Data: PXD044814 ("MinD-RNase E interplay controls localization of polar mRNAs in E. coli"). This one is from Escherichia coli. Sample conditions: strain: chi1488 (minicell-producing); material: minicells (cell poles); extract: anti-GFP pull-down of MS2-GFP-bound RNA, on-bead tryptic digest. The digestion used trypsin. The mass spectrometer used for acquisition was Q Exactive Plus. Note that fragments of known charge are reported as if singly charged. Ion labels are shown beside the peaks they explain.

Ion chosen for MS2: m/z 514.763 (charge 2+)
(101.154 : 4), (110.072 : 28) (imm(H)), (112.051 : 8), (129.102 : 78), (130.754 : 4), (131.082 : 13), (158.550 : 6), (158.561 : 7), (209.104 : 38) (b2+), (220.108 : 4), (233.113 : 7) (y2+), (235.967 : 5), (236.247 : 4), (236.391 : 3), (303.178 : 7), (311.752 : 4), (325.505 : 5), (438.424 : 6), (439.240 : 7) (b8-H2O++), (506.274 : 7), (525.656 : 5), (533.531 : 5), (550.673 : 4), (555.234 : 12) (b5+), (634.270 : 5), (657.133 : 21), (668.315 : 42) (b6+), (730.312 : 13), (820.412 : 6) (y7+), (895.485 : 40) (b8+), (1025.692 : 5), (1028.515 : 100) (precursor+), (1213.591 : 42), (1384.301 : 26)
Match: HAVSC[Carbamidomethyl]LKVD
Certainty: 0.95
Close rivals: n/a
Modifications: carbamidomethylation on C5; Chemical formula: C43H73N13O14S; Backbone bonds with an ion: 5 of 8; From protein: Homolog of Salmonella ATP-binding protein of oligopeptide ABC transport system (oppF, A0A9Q6ZB55); Location: 324-332; Organism: Escherichia coli; Cleavage: one end was not made by the enzyme; Stretches of unproven order: H1-A2, V3-C5